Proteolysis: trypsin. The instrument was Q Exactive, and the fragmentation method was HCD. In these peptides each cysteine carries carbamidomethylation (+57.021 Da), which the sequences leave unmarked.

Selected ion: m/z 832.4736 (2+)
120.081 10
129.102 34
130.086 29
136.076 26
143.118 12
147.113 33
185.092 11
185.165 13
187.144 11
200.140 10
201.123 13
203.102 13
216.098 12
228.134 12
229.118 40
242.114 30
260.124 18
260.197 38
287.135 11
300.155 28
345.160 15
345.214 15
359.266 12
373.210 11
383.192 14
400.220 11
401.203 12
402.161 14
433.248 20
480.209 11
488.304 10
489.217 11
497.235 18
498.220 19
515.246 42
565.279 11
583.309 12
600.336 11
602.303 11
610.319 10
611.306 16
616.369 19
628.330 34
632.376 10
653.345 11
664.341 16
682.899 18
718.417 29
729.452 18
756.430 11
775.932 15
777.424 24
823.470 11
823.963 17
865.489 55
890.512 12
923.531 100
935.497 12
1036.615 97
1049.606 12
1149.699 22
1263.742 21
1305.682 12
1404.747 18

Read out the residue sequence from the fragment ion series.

In neutral form, the 2+ precursor at m/z 832.4736 has a mass of 1662.933 Da.

y series, read from the C-terminus, beginning at water plus a proton (19.018):
y1 147.113: +128.095 = K
y2 260.197: +113.084 = L/I
y3 359.266: +99.069 = V
y4 488.304: +129.038 = E
y5 616.369: +128.065 = Q
y6 729.452: +113.083 = L/I
y8 923.531: +194.079 = tentatively G + H, order unknown
y9 1036.615: +113.084 = L/I
y10 1149.699: +113.084 = L/I
y11 1263.742: +114.043 = N
Gap between the last y ion and the whole peptide (MH+): 400.20 = a gap that this step does not resolve

b series, reading in from the N-terminus, initial value a proton (1.007):
b2 229.118: +228.111 = tentatively D + L/I, or E + V, or M + P, order unknown
b3 300.155: +71.037 = A
b4 401.203: +101.048 = T
b5 515.246: +114.043 = N
b6 628.330: +113.084 = L/I
b? 935.497: +307.167 = a gap that this step does not resolve
b? 1305.682: +370.185 = a gap that this step does not resolve
b? 1404.747: +99.065 = V
From the final b ion to the full peptide (MH+, water subtracted): 241.18 = tentatively K + L/I, order unknown

Result: <gap 228.111>ATNLL<gap 194.079>LQEVLK, incomplete where a mass is shown. L is written for L/I.

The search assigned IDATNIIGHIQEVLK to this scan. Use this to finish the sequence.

228.111 = ID (calculated 228.111)
194.079 = GH (calculated 194.080)
The whole peptide comes to 1662.930 Da, against 1662.933 measured.

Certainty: 99%
Peaks accounted for: 129.102 = y(1)-18, 130.086 = y(1)-17, 147.113 = y(1), 200.140 = NI-28 internal, 201.123 = a(2), 216.098 = TN internal, 228.134 = NI internal, 229.118 = b(2), 260.197 = y(2), 287.135 = ATN internal, 300.155 = b(3), 359.266 = y(3), 373.210 = a(4), 383.192 = b(4)-18, 400.220 = ATNI internal, 401.203 = b(4), 402.161 = DATN internal, 488.304 = y(4), 497.235 = b(5)-18, 498.220 = b(5)-17, 515.246 = b(5), 600.336 = a(6), 610.319 = b(6)-18, 611.306 = b(6)-17, 616.369 = y(5), 628.330 = b(6), 632.376 = y(11)^2, 653.345 = b(12)^2, 682.899 = y(12)^2, 718.417 = y(13)^2, 729.452 = y(6), 775.932 = y(14)^2, 823.470 = prec-18^2, 823.963 = prec-17^2, 923.531 = y(8), 935.497 = b(9), 1036.615 = y(9), 1149.699 = y(10), 1263.742 = y(11), 1305.682 = b(12), 1404.747 = b(13)